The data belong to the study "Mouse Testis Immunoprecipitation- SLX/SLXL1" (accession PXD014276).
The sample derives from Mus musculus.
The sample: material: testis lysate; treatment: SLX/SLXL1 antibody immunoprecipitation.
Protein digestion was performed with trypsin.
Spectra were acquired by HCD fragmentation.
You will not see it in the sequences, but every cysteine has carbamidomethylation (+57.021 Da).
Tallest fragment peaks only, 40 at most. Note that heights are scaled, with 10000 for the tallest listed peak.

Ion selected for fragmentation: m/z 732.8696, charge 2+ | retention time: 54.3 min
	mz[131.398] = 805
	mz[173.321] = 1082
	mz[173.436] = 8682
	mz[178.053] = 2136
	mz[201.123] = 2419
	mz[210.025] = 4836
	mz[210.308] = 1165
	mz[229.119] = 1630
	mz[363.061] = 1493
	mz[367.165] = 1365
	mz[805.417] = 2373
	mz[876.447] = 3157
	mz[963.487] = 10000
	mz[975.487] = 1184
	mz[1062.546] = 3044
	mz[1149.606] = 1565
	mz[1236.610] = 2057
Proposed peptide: EVSSVSASSIQSQR
Estimated confidence: 90%
Modifications: none
Calculated mass: 1463.7216 Da
Intensity explained: 54%
Protein match: WD repeat-containing protein 90 (Wdr90, Q6ZPG2)
Position in protein: 362-375
Order taken from the database: E1-V2, S8-R14
Explained peaks: {"y7": 805.417, "y8": 876.447, "y9": 963.487, "y10": 1062.546, "y11": 1149.606, "y12": 1236.610, "b2": 229.119, "a2": 201.123}